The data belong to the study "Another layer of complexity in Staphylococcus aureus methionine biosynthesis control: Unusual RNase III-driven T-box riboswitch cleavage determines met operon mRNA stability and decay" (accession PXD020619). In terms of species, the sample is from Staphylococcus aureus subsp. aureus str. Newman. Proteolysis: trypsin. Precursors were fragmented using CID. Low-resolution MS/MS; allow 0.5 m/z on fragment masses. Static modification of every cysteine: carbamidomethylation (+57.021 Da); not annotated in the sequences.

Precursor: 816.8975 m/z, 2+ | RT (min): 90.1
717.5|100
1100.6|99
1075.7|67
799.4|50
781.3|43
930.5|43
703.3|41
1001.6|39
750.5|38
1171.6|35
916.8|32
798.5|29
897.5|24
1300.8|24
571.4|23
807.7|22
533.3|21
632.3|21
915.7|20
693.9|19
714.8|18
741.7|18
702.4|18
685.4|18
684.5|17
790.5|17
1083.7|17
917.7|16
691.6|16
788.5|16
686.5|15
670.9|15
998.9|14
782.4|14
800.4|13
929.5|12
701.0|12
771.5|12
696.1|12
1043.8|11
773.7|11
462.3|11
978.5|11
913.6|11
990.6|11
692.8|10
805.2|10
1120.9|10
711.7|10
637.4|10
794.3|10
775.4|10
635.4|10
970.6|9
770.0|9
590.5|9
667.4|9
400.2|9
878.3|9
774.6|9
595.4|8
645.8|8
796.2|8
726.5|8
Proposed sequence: MNKTDLINAVAEQAD, 0.99
PTMs: none | Calculated mass: 1631.7825 Da | Backbone bonds with an ion: 6 of 14 | Measured neutral mass: 1631.780 Da | Peptide ends: one end was not made by the enzyme | Order taken from the database: M1-L6, I7-A9, Q13-A14
Annotated peaks:
ion	m/z
y4	462.3
y5	533.3
y6	632.3
b6-H2O	685.4
y7 or b6	703.3
b14²⁺	750.5
a7	788.5
b7-H2O	798.5
y9	930.5
b9	1001.6
b10-NH3	1083.7
b10	1100.6
b11	1171.6
b12	1300.8